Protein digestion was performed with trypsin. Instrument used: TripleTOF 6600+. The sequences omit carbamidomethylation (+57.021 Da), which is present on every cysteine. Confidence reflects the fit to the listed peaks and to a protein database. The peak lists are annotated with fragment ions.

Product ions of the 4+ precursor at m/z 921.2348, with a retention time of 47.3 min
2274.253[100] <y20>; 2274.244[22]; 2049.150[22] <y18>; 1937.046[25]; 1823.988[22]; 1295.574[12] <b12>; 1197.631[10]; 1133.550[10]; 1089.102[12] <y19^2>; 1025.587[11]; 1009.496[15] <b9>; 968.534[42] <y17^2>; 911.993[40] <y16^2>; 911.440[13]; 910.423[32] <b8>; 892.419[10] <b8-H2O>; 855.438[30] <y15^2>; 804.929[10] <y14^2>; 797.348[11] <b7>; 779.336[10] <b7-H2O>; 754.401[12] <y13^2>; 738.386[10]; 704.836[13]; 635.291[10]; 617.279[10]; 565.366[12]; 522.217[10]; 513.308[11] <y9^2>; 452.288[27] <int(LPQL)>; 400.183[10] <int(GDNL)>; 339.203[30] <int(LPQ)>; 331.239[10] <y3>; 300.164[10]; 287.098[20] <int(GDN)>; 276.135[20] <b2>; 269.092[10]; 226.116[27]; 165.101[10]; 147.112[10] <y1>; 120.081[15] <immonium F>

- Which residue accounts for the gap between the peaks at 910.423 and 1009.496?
  The gap amounts to 99.073; the matching residue is valine (V) at residue mass 99.068.

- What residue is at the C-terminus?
  Lysine, K.

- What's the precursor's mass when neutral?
  It is 3680.910 Da, since (m/z − 1.00728) × 4 gives that value.

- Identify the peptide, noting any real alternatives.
  FQTAYDALVGDNLPQLILTTYFGDVRPNLDAIK
Chance of being right: 99%

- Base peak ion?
  Assignment for m/z 2274.253: y20, i.e. the last 20 residues (PQLILTTYFGDVRPNLDAIK), charge 1+.